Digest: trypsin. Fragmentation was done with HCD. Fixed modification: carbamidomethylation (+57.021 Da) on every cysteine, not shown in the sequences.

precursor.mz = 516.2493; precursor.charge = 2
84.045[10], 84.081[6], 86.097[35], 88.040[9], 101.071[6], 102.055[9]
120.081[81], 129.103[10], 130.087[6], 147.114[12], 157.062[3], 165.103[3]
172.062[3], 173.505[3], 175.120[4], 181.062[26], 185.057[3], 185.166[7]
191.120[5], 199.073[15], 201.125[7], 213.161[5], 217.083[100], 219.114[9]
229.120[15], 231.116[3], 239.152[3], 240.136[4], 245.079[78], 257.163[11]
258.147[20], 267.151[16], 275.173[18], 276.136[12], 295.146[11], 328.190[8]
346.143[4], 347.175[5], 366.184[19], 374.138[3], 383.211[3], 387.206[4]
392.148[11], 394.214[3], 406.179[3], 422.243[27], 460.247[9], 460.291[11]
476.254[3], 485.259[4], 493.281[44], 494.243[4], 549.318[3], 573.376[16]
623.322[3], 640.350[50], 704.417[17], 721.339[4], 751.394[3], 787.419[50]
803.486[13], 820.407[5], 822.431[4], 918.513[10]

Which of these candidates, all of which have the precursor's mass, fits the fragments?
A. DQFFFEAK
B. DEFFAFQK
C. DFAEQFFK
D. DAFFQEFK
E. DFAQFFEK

The answer is DEFFAFQK, option B.

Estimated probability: 0.99
Fragment assignments: 217.083 [a2+], 120.081 [immonium F], 245.079 [b2+], 640.350 [y5+], 787.419 [y6+], 493.281 [y4+], 422.243 [y3+], 258.147 [y2-NH3+], 366.184 [internal-FFA], 275.173 [y2+], 267.151 [internal-FF-CO], 276.136 [internal-FQ], 147.114 [y1+], 257.163 [y2-H2O+], 295.146 [internal-FF], 392.148 [b3+], 129.103 [y1-H2O+], 84.045 [immonium E-H2O], 102.055 [immonium E], 219.114 [internal-FA], 88.040 [a1+], 101.071 [immonium Q], 130.087 [y1-NH3+], 84.081 [immonium K-NH3], 347.175 [internal-AFQ], 191.120 [internal-FA-CO], 494.243 [internal-FAFQ], 476.254 [y4-NH3+], 394.214 [y6++], 623.322 [y5-NH3+], 374.138 [b3-H2O+]